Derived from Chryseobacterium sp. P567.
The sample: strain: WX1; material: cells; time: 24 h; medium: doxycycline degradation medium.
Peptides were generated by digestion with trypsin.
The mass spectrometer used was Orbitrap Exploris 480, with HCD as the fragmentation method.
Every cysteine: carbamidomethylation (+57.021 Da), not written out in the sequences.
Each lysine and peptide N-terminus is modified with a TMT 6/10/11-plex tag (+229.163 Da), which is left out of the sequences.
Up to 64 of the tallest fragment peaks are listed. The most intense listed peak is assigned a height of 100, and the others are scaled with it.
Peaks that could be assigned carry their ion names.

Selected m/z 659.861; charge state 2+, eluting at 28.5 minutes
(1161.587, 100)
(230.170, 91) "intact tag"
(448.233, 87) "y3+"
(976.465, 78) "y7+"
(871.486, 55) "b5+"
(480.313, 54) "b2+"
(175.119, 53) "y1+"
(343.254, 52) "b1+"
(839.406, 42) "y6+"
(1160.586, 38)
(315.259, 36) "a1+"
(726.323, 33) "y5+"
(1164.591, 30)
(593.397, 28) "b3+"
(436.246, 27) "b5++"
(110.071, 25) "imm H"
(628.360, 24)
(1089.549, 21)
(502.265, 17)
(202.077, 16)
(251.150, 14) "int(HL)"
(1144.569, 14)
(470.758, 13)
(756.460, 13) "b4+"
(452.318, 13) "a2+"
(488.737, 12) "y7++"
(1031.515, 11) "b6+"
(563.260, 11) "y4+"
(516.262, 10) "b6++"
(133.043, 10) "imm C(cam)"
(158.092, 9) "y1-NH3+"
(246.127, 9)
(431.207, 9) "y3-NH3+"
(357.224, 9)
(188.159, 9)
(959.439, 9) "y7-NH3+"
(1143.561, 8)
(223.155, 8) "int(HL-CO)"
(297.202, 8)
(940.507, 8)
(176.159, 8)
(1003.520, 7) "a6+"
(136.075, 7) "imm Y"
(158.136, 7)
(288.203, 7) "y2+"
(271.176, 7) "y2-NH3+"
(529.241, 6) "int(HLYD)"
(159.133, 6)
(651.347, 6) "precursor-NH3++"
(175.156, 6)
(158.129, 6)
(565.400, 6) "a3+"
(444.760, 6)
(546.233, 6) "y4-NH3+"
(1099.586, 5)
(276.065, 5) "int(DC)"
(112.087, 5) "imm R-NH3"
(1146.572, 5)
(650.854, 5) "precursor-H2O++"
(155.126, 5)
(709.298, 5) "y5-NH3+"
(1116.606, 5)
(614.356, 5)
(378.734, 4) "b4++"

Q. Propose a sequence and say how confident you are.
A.
* LHLYDCLR (confidence 99%)